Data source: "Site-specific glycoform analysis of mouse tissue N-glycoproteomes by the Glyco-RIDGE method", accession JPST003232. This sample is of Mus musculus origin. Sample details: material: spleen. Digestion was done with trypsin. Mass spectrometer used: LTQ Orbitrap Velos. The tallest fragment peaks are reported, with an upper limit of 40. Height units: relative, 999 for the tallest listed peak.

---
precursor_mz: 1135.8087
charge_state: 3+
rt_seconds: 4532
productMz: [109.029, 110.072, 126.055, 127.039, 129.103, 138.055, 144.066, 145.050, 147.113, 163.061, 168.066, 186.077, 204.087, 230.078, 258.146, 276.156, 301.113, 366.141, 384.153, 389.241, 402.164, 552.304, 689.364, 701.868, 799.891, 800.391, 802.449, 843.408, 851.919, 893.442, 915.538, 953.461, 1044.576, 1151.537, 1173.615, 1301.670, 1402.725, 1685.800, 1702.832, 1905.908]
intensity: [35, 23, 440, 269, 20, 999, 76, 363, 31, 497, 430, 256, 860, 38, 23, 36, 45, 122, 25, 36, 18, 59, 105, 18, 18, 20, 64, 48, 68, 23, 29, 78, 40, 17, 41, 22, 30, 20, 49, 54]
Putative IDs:
#1 DN(+1702.58)ATQEEILHYLEK - 90%
Modifications: an N-glycan of composition HexNAc2Hex8 on N2
Formula: C138H221N21O77
Mass error: +0.6 ppm
Bonds covered: 12 of 13
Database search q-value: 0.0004
Species: Mus musculus
Observed mass: 3404.404 Da
Order not fixed by the main ion series: D1-N2
Fragment matches: HexNAc fragment oxonium (138.055), HexNAc oxonium (204.087), HexNAc-2H2O oxonium (168.066), HexNAc-H2O oxonium (186.077), HexHexNAc oxonium (366.141), y5 (689.364), Y1++ (953.461), HexNAc fragment oxonium (144.066), Y0++ (851.919), y6 (802.449), y4 (552.304), Y1 (1905.908), Y0 (1702.832), b3 (301.113), y9 (1173.615), y8 (1044.576), b2 (230.078), y2 (276.156), y3 (389.241), y1 (147.113), y11 (1402.725), y7 (915.538), b4-H2O (384.153), imm H (110.072), y2-H2O (258.146), y10 (1301.670), y1-H2O (129.103), b4 (402.164), y11++ (701.868), b10 (1151.537)